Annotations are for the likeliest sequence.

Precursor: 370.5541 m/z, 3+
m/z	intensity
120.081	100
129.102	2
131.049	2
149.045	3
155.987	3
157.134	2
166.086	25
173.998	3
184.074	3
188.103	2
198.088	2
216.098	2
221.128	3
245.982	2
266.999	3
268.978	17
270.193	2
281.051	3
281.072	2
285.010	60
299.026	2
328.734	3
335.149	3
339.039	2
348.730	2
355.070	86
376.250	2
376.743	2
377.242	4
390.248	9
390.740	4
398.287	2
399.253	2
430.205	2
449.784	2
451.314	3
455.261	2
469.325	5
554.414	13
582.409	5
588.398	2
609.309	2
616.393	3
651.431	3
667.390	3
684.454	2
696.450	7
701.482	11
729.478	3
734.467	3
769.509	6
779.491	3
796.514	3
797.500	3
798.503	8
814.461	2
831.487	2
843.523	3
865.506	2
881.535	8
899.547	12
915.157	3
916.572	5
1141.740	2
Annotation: 166.09 y1, 270.19 b2, 398.29 b3, 469.33 b4, 582.41 b5, 696.45 b6, 348.73 b6 2+, 797.50 b7, 399.25 b7 2+, 451.31 b4-H2O, 779.49 b7-H2O, 390.25 b7-H2O 2+, 390.74 b7-NH3 2+, 554.41 a5, 769.51 a7, 120.08 immonium F
Top hit: RIKAINTFF 99%
Precursor error: +1.0 ppm | Bonds covered: 7 of 8 | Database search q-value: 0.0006 | Protein: La-related protein 4 (LARP4, Q71RC2) | Species: Homo sapiens | Measured neutral mass: 1108.640 Da

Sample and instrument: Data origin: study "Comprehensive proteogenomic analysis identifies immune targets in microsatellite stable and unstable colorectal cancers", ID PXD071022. organism=Homo sapiens. Recorded for this sample: material: primary tumor tissue (colon); clinical group: colorectal adenocarcinoma; extract: HLA class I peptides (W6/32 immunoprecipitation). Undigested sample; no protease applied. Note that the instrument was Orbitrap Ascend.